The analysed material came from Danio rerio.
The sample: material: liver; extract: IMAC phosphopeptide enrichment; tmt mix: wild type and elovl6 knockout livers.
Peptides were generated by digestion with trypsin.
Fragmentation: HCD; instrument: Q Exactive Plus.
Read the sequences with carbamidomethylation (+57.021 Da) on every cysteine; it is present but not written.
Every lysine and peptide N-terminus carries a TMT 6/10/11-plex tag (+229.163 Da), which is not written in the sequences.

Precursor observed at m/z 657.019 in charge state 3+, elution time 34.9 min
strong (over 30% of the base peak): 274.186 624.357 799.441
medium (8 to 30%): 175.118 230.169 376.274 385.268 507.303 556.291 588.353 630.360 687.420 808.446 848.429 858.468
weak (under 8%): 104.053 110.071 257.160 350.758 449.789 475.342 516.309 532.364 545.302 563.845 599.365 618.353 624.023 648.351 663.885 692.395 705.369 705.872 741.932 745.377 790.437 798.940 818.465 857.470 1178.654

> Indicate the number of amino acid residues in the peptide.
Number of residues: 13.

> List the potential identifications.
1) LKS[+79.9663]EDLAEGVDVR - 0.99

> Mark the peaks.
y2 = 274.186; precursor-H3PO4^3+ = 624.357; b11-H3PO4^2+ = 799.441; b5-H3PO4^2+ = 507.303; y8 = 858.468; y1 = 175.118; intact tag = 230.169; b3-H3PO4^2+ = 385.268; b5^2+ = 556.291; b11^2+ = 848.429; b8-H3PO4^2+ = 663.885; b7-H3PO4^2+ = 599.365; b9-H3PO4^2+ = 692.395; b6-H3PO4^2+ = 563.845; b2^2+ = 350.758; b4-H3PO4^2+ = 449.789; y2-NH3 = 257.160; y5 = 545.302; b10-H3PO4^2+ = 741.932; b7^2+ = 648.351; y7 = 745.377